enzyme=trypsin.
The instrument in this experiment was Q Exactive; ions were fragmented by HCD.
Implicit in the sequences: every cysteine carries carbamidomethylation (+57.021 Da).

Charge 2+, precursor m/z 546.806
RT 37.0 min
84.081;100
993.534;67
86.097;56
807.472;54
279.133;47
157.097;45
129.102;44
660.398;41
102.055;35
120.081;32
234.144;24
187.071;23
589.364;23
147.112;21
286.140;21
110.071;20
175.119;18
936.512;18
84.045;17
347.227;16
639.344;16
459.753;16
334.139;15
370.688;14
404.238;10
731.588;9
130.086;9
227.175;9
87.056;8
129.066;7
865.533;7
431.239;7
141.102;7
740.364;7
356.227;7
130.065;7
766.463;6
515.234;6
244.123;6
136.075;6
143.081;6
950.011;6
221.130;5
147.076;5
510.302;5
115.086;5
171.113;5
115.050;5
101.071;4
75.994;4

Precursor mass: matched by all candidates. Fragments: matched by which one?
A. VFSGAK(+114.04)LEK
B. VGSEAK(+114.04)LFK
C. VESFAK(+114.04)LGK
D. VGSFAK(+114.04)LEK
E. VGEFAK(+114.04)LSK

Best fit: E
Count of matched b and y ions: 2 for A, 4 for B, 2 for C, 4 for D and 11 for E.

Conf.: firm, 99%
What each peak is: immonium E-H2O (84.045), immonium K-NH3 (84.081), immonium L/I (86.097), immonium E (102.055), immonium F (120.081), a2 (129.102), y1-NH3 (130.086), y1 (147.112), b2 (157.097), internal GE (187.071), y2 (234.144), b3 (286.140), internal GEF (334.139), y3 (347.227), internal K(+114.04)L (356.227), y6++ (404.238), y7-H2O++ (459.753), y4 (589.364), y5 (660.398), y6 (807.472), y7 (936.512), y8 (993.534)